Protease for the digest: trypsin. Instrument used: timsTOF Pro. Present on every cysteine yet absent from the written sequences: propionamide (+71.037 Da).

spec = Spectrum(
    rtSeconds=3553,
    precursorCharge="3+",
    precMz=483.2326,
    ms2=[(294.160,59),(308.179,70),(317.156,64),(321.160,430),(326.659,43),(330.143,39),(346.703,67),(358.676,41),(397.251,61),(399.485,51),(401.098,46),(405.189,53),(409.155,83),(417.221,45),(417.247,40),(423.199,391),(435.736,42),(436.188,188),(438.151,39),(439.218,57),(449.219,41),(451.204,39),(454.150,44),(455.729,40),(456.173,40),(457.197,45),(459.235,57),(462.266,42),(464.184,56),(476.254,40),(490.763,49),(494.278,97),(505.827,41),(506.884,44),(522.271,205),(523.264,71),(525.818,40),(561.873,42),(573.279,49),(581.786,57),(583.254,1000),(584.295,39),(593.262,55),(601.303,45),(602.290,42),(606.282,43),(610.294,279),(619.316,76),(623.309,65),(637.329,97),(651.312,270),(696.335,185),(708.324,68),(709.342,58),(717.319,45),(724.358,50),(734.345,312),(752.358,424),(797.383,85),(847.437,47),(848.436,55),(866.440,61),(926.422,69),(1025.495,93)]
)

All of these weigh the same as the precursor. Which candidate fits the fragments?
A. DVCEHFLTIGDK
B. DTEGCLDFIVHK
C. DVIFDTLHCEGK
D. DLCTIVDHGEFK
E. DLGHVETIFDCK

Choice E, DLGHVETIFDCK.

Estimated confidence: high, 99%
Explained peaks:
317.156,b6-H2O++
321.160,y2
405.189,b4-H2O
423.199,b4
436.188,y3
522.271,b5
573.279,y9-NH3++
581.786,y9++
583.254,y4
610.294,y10++
651.312,b6
696.335,y5
734.345,b7-H2O
752.358,b7
797.383,y6
847.437,b8-H2O
926.422,y7
1025.495,y8